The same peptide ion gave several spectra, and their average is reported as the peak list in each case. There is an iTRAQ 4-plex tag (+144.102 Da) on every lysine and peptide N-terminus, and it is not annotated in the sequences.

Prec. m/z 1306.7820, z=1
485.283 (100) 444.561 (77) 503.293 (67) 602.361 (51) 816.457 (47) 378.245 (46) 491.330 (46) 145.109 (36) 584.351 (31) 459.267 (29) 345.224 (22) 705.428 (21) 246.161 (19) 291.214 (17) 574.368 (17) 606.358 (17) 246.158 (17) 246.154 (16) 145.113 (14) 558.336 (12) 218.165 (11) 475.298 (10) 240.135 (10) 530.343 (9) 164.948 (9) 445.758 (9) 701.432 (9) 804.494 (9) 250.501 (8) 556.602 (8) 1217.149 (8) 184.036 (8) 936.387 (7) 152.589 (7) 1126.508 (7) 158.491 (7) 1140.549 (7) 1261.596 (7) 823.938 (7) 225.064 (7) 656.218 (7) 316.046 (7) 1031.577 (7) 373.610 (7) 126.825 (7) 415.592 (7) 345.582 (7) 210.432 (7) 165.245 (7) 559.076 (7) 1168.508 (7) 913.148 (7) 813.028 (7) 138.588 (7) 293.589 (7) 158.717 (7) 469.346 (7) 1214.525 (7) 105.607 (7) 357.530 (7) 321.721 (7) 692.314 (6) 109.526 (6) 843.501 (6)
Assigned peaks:
291.214	y1 +K
378.245	y2 +S
491.330	y3 +L
606.358	y4 +D
705.428	y5 +V
804.494	y6 +V
246.158	b1 +T
345.224	b2 +V
503.293	b4 +GT
602.361	b5 +V
701.432	b6 +V
816.457	b7 +D
584.351	b5-H2O
218.165	a1
475.298	a4
574.368	a5
145.109	cleaved tag
Candidates: {"TVGTVVDLSK": 0.99}
Formula: C52[13C]6H103N13[15N]2O18
Theoretical neutral mass: 1305.7748 Da
Matched intensity: 46%
Bonds covered: 8 of 9
Order taken from the database: G3-T4

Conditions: Taxonomy: Plasmodium falciparum. The peptide ions were fragmented by HCD.